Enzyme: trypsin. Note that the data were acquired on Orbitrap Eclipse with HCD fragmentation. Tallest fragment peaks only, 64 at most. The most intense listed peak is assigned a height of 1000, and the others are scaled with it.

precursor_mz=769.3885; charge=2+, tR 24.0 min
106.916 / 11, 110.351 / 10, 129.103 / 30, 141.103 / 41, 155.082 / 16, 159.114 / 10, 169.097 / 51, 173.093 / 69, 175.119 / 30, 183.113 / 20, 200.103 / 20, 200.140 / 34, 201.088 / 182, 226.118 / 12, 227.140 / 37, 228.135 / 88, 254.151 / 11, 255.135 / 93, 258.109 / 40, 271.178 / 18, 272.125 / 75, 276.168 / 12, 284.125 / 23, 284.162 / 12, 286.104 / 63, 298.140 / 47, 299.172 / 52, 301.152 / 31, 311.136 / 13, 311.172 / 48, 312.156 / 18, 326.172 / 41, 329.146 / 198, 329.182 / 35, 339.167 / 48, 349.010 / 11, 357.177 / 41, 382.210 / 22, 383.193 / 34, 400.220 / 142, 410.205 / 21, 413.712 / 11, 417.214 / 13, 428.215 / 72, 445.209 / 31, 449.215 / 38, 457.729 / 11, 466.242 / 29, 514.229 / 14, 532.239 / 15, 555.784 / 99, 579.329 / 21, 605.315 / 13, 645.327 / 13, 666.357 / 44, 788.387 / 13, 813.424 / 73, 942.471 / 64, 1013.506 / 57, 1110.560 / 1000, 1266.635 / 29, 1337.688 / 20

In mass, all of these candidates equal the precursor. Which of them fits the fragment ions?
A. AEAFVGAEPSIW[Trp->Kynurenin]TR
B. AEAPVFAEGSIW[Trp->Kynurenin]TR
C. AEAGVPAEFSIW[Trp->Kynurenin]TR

C. The counts of b and y ions that match are 9 for A, 9 for B and 16 for C.

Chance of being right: 0.90
Labelled peaks: internal PA-CO = 141.103, internal PA = 169.097, a2 = 173.093, y1 = 175.119, b2 = 201.088, internal AGV = 228.135, internal GVP = 254.151, internal EAG = 258.109, b3 = 272.125, y2 = 276.168, internal PAE = 298.140, a4 = 301.152, b4-H2O = 311.136, b4 = 329.146, internal EAGV = 357.177, a5 = 400.220, b5-H2O = 410.205, b5 = 428.215, internal PAEF = 445.209, y3-NH3 = 449.215, y3 = 466.242, internal PAEFS = 532.239, y9++ = 555.784, y4 = 579.329, y10++ = 605.315, internal PAEFSI = 645.327, y5 = 666.357, y6 = 813.424, y7 = 942.471, y8 = 1013.506, y9 = 1110.560, y12 = 1337.688